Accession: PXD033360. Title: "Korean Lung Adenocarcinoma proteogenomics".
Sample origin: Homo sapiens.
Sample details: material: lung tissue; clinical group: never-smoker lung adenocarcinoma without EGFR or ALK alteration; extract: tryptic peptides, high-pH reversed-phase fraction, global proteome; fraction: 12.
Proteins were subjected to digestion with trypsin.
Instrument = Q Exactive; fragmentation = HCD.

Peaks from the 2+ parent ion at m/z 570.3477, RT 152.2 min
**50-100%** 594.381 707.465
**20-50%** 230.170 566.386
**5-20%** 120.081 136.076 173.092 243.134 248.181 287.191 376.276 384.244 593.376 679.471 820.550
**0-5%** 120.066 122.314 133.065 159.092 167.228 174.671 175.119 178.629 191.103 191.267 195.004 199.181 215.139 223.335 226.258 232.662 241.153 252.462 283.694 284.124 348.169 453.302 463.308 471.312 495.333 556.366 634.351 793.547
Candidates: {"[+229.1629]-GPPIILEAT": 0.99}
Modifications: a TMT 6/10/11-plex tag on the N-terminus
Chemical formula: C50[13C]4H91N10[15N]O15
Calculated mass: 1138.6801 Da
Error: +0.7 ppm
Bond coverage: 7 of 8
Protein match: Inactive tyrosine-protein kinase 7 (PTK7, Q13308)
Protein's organism: Homo sapiens
Residues the ladder does not order: P3-I4
Interpreted peaks: 120.066 y1 | 173.092 y2-18 | 191.103 y2 | 215.139 internal LE-28 | 230.170 intact tag | 243.134 internal LE | 287.191 b1 | 384.244 b2 | 453.302 a3 | 566.386 a4 | 594.381 b4 | 679.471 a5 | 707.465 b5 | 820.550 b6